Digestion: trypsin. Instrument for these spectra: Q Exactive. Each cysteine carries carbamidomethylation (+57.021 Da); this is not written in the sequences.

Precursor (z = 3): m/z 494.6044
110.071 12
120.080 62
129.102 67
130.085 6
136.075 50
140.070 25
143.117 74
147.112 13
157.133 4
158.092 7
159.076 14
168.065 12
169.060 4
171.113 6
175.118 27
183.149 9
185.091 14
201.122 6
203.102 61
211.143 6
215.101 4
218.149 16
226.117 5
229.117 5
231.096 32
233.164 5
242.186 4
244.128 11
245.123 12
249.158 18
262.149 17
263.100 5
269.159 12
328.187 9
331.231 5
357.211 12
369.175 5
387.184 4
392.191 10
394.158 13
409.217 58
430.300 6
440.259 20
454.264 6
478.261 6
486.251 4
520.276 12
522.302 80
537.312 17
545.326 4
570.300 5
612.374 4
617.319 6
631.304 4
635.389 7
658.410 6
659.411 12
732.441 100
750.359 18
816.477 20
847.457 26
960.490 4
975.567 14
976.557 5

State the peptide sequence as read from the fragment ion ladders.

The precursor at m/z 494.6044 with charge 3+ has a neutral mass of 1480.791 Da.

For the y series, read from the C-terminus and start from water plus a proton (19.018):
y1 175.118: +156.100 = R
y2 262.149: +87.031 = S
y3 409.217: +147.068 = F
y4 522.302: +113.085 = L/I
y5 635.389: +113.087 = L/I
y6 732.441: +97.052 = P
y7 847.457: +115.016 = D
y8 975.567: +128.110 = K
The last y ion falls 506.23 short of MH+, which corresponds to an unresolved gap

b fragments, read from the N-terminus, starting with one proton (1.007):
b2 231.096: +230.089 = a gap that could be E + T
b3 394.158: +163.062 = Y
b(n) 750.359: +356.201 = an unresolved gap
b(n) 960.490: +210.131 = a gap that could be L/I + P

Joining the ladders at b 394.158 and y 975.567: 113.08 = L/I

Sequence with mass gaps: [230.089 Da]YLKDPLLFSR. L stands for leucine or isoleucine, which have the same mass.

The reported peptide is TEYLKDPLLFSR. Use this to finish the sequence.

- TE: calculated 230.090, observed 230.089
Whole peptide: calculated 1480.793 Da, measured 1480.791.

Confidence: 0.99
Ions assigned: 120.08 [imm. F], 136.08 [imm. Y], 158.09 [y1-NH3], 175.12 [y1], 183.15 [int PL-CO], 203.10 [a2], 211.14 [int PL], 231.10 [b2], 242.19 [int LK], 244.13 [int KD], 245.12 [y2-NH3], 262.15 [y2], 357.21 [int LKD], 392.19 [y3-NH3], 394.16 [b3], 409.22 [y3], 454.26 [int LKDP], 520.28 [int YLKD], 522.30 [y4], 617.32 [b5-H2O], 635.39 [y5], 732.44 [y6], 750.36 [b6], 847.46 [y7], 960.49 [b8], 975.57 [y8]